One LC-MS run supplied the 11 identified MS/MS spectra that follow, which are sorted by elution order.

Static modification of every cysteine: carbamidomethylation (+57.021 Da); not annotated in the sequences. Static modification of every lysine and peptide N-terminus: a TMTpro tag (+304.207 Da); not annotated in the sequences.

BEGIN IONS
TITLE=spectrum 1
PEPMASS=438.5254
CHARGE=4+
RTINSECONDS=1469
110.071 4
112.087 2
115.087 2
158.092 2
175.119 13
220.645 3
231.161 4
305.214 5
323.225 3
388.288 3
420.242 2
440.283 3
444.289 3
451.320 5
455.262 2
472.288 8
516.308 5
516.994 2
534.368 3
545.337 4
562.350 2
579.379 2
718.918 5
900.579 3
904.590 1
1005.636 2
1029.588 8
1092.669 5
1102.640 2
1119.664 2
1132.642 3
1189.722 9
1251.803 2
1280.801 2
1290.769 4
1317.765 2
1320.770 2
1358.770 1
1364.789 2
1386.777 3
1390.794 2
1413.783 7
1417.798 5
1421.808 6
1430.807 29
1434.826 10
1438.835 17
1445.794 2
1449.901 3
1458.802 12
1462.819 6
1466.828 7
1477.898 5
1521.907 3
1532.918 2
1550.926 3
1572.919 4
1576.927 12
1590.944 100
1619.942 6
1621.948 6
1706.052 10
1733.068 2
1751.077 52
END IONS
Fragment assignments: 175.119 y1, 472.288 y4, 904.590 y5, 1005.636 y6, 1092.669 y7, 1189.722 y8, 1290.769 y9, 231.161 b1^2, 1477.898 b8, 158.092 y1-NH3, 455.262 y4-NH3, 444.289 y5-NH3^2, 545.337 b2-NH3, 534.368 a2, 1449.901 a8, 1751.077 precursor, 112.087 immonium R-NH3, 305.214 tag ion
Top hit: RTPSTKPTVR 90%

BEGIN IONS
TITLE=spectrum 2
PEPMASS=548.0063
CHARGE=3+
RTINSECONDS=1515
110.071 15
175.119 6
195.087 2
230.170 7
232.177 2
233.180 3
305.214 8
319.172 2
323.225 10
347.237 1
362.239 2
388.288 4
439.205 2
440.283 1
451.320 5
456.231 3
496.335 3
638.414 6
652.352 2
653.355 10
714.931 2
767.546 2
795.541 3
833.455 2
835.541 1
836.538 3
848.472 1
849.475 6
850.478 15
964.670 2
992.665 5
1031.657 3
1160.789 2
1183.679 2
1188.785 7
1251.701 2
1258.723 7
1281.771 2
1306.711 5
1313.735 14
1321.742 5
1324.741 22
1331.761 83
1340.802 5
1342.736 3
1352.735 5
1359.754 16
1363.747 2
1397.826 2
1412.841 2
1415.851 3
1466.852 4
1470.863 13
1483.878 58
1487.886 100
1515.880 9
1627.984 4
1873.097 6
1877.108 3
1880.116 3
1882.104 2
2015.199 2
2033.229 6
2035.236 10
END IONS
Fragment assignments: 175.119 y1, 319.172 y3, 456.231 y4, 652.352 y6, 848.472 y8, 362.239 b1, 439.205 y4-NH3, 110.071 immonium H, 305.214 tag ion
Top hit: GKPVPVHGSR 90%

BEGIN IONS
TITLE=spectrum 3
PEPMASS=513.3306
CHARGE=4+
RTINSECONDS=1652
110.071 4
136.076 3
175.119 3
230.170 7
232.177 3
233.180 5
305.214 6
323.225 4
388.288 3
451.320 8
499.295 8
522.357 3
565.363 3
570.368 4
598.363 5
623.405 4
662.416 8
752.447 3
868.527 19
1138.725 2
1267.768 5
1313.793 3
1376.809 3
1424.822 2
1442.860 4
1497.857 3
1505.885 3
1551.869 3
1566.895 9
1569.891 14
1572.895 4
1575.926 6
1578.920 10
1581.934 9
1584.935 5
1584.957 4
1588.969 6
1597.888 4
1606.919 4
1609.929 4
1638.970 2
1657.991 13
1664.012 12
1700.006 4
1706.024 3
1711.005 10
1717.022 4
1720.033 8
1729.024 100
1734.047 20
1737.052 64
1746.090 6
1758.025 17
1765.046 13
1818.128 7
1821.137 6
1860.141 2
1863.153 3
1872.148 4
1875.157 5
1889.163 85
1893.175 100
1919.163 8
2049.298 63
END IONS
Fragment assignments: 451.320 y1, 522.357 y2, 623.405 y3, 752.447 y4, 1313.793 y6, 305.214 tag ion
Top hit: KKEETAK 90%

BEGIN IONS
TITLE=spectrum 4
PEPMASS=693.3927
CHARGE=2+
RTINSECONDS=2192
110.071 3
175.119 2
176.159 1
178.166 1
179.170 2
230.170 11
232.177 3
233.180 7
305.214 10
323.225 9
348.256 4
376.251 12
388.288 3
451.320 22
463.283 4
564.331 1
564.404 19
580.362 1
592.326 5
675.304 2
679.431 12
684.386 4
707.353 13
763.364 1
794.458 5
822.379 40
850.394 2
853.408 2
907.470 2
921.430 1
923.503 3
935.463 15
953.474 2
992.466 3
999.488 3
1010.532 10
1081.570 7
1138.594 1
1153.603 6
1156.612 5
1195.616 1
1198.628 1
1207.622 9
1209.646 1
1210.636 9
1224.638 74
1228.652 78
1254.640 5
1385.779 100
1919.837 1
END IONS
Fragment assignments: 451.320 y1, 564.404 y2, 679.431 y3, 794.458 y4, 923.503 y5, 1010.532 y6, 376.251 b1, 463.283 b2, 592.326 b3, 707.353 b4, 822.379 b5, 935.463 b6, 348.256 a1, 564.331 a3, 907.470 a6, 684.386 precursor-H2O^2, 1385.779 precursor, 305.214 tag ion
Top hit: ASEDDIK 99%

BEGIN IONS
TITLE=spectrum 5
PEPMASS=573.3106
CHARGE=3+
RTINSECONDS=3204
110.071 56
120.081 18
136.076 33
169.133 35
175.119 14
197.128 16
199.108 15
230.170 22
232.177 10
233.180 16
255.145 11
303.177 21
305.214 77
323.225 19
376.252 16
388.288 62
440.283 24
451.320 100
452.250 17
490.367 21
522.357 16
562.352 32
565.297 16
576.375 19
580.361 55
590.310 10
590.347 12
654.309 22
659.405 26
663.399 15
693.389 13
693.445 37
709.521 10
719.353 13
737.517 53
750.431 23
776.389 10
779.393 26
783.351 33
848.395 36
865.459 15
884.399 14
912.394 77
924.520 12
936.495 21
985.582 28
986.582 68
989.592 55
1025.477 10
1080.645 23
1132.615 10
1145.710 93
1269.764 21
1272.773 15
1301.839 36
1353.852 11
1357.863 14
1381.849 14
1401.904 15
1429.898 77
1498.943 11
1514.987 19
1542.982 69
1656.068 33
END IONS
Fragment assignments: 451.320 y1, 580.361 y2, 693.445 y3, 452.250 b1, 654.309 b3, 783.351 b4, 912.394 b5, 1025.477 b6, 562.352 y2-H2O, 590.310 b3-CH4SO, 719.353 b4-CH4SO, 848.395 b5-CH4SO, 884.399 a5, 305.214 tag ion
Top hit: M(+15.99)SDEEILEK 99%

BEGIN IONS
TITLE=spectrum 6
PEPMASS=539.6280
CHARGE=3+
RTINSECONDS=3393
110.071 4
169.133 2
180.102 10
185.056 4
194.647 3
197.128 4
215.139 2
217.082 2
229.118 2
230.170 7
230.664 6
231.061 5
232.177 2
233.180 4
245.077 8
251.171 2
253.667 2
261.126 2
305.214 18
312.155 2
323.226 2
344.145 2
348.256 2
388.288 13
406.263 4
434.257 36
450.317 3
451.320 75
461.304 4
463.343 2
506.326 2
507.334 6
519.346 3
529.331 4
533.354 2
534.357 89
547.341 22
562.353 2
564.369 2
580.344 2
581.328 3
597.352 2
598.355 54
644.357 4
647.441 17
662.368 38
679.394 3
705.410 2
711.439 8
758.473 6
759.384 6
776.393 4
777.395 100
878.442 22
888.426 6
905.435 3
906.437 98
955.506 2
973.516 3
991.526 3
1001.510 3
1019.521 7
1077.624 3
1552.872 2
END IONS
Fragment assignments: 451.320 y1, 598.355 y2, 711.439 y3, 955.506 y5, 434.257 b1, 547.341 b2, 662.368 b3, 777.395 b4, 906.437 b5, 1019.521 b6, 534.357 y2-CH4SO, 580.344 y2-H2O, 581.328 y2-NH3, 647.441 y3-CH4SO, 529.331 b2-H2O, 644.357 b3-H2O, 759.384 b4-H2O, 888.426 b5-H2O, 1001.510 b6-H2O, 406.263 a1, 519.346 a2, 878.442 a5, 991.526 a6, 217.082 int. DE-CO, 229.118 int. LD, 231.061 int. DD, 245.077 int. DE, 261.126 int. LM(+15.99), 344.145 int. LDD, 305.214 tag ion
Top hit: ELDDELM(+15.99)K 99%

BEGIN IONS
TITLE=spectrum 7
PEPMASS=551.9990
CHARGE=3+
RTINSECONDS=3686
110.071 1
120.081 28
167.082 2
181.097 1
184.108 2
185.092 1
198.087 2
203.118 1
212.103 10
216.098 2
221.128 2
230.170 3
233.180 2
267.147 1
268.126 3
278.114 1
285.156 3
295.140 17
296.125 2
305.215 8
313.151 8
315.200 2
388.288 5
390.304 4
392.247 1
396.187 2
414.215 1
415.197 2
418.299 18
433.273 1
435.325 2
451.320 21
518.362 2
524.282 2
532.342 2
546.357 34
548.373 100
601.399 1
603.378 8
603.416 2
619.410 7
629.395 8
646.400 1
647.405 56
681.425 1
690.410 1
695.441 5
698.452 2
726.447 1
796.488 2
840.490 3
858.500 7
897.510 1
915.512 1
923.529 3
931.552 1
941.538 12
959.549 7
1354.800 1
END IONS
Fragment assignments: 451.320 y1, 548.373 y2, 695.441 y3, 796.488 y4, 418.299 b1, 546.357 b2, 647.405 b3, 858.500 b5, 959.549 b6, 629.395 b3-H2O, 726.447 b4-H2O, 840.490 b5-H2O, 941.538 b6-H2O, 390.304 a1, 518.362 a2, 619.410 a3, 931.552 a6, 184.108 int. PN-CO, 198.087 int. NT-H2O, 212.103 int. PN, 216.098 int. NT, 295.140 int. TPN-H2O, 313.151 int. TPN, 120.081 immonium F, 305.215 tag ion
Top hit: LQTPNTFPK 99%

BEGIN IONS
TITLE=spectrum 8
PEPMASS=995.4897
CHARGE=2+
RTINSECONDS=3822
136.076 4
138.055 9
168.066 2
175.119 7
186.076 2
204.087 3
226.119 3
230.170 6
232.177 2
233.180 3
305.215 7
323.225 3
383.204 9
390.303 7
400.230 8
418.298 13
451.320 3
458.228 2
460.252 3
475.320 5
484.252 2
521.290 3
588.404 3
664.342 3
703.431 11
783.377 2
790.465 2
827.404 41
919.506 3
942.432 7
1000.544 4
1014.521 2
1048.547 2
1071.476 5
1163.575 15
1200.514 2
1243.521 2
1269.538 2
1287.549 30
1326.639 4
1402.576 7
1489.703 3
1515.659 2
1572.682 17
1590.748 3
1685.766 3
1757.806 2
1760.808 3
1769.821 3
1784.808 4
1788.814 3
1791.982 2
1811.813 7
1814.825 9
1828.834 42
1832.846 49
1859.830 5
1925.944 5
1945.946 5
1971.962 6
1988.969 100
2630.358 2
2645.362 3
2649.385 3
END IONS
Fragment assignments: 175.119 y1, 400.230 y3, 664.342 y5, 827.404 y6, 942.432 y7, 1071.476 y8, 1200.514 y9, 1287.549 y10, 1402.576 y11, 1515.659 y12, 1572.682 y13, 418.298 b1, 475.320 b2, 588.404 b3, 703.431 b4, 790.465 b5, 919.506 b6, 1048.547 b7, 1163.575 b8, 1326.639 b9, 1489.703 b10, 1590.748 b11, 383.204 y3-NH3, 484.252 y4-NH3, 1269.538 y10-H2O, 390.303 a1, 226.119 int. PQ, 136.076 immonium Y, 305.215 tag ion
Top hit: LGLDSEEDYYTPQR 99%

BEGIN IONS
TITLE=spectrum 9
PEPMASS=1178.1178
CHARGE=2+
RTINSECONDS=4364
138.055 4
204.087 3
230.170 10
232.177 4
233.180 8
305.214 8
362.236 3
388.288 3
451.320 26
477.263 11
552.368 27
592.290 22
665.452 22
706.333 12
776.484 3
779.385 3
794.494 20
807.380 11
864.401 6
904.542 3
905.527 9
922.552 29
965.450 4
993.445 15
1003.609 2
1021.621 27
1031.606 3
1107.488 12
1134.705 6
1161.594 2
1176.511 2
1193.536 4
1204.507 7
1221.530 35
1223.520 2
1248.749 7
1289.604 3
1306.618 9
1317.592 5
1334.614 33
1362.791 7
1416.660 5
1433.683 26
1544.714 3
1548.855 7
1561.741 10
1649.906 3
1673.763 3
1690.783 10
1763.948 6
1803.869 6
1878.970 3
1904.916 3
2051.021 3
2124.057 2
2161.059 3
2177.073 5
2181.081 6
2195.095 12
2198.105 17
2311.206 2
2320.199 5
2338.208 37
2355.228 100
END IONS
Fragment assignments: 451.320 y1, 552.368 y2, 665.452 y3, 794.494 y4, 922.552 y5, 1021.621 y6, 1134.705 y7, 1248.749 y8, 1362.791 y9, 1548.855 y11, 1649.906 y12, 1763.948 y13, 1878.970 y14, 362.236 b1, 477.263 b2, 592.290 b3, 706.333 b4, 807.380 b5, 864.401 b6, 993.445 b7, 1107.488 b8, 1221.530 b9, 1334.614 b10, 1433.683 b11, 1561.741 b12, 1690.783 b13, 1803.869 b14, 1904.916 b15, 776.484 y4-H2O, 904.542 y5-H2O, 905.527 y5-NH3, 1003.609 y6-H2O, 1204.507 b9-NH3, 1317.592 b10-NH3, 1416.660 b11-NH3, 1544.714 b12-NH3, 1673.763 b13-NH3, 779.385 a5, 965.450 a7, 1193.536 a9, 1306.618 a10, 2355.228 precursor, 305.214 tag ion
Top hit: GDDNTGENNIVQELTK 99%

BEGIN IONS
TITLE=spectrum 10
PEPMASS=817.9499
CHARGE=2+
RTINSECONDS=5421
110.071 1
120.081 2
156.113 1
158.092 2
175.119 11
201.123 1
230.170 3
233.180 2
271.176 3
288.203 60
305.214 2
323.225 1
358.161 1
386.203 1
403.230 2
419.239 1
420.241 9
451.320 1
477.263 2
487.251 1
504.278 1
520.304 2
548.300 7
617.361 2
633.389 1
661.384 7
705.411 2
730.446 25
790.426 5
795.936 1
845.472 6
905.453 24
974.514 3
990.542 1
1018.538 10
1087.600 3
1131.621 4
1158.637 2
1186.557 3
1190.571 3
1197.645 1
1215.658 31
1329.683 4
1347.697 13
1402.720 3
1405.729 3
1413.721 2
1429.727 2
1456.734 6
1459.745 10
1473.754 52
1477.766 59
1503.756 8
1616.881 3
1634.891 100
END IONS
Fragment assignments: 175.119 y1, 288.203 y2, 403.230 y3, 504.278 y4, 617.361 y5, 730.446 y6, 845.472 y7, 974.514 y8, 1087.600 y9, 1158.637 y10, 1215.658 y11, 420.241 b1, 477.263 b2, 548.300 b3, 661.384 b4, 790.426 b5, 905.453 b6, 1018.538 b7, 1131.621 b8, 1347.697 b10, 158.092 y1-NH3, 271.176 y2-NH3, 386.203 y3-NH3, 487.251 y4-NH3, 1197.645 y11-H2O, 1329.683 b10-H2O, 520.304 a3, 633.389 a4, 990.542 a7, 1634.891 precursor, 358.161 int. IED, 305.214 tag ion
Top hit: DGAIEDIITDLR 99%

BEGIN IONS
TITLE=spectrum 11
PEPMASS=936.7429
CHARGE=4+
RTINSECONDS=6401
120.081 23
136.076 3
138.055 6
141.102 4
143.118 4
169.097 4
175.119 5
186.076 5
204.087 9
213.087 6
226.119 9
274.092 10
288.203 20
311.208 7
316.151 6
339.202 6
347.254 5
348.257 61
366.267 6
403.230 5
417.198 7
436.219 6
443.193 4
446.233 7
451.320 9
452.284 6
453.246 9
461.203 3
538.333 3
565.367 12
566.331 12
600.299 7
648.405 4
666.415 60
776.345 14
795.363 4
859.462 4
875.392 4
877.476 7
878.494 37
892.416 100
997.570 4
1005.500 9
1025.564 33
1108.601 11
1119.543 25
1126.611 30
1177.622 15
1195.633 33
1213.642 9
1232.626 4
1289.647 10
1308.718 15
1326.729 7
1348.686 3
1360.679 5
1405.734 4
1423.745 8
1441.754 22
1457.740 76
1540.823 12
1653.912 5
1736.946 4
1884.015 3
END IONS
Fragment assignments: 175.119 y1, 288.203 y2, 403.230 y3, 795.363 y6, 892.416 y7, 1005.500 y8, 1119.543 y9, 1232.626 y10, 1289.647 y11, 1360.679 y12, 1457.740 y13, 452.284 b1, 565.367 b2, 666.415 b3, 878.494 b5, 1025.564 b6, 1126.611 b7, 1213.642 b8, 1326.729 b9, 1441.754 b10, 1540.823 b11, 1653.912 b12, 875.392 y7-NH3, 648.405 b3-H2O, 1108.601 b7-H2O, 1195.633 b8-H2O, 1308.718 b9-H2O, 1423.745 b10-H2O, 1736.946 b13-H2O, 1884.015 b14-H2O, 997.570 a6, 141.102 int. PA-CO, 169.097 int. PA, 213.087 int. PD, 226.119 int. PAG, 316.151 int. SLD, 339.202 int. GIPA, 417.198 int. TSLD, 453.246 int. PAGIN, 461.203 int. TPDF, 566.331 int. PAGINI, 120.081 immonium F, 136.076 immonium Y
Top hit: FLTPDFTSLDVLTFAGSGIPAGINIPNYDDLR 99%

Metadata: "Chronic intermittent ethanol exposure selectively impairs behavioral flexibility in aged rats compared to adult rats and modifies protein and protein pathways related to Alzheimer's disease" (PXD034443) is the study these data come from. The specimen is from Rattus norvegicus. Experimental condition: material: hippocampus; time: aged (70 weeks old at start); tmt mix: ethanol gavage and water gavage rats; fraction: 14. Digestion: trypsin. Instrument for these spectra: Q Exactive HF.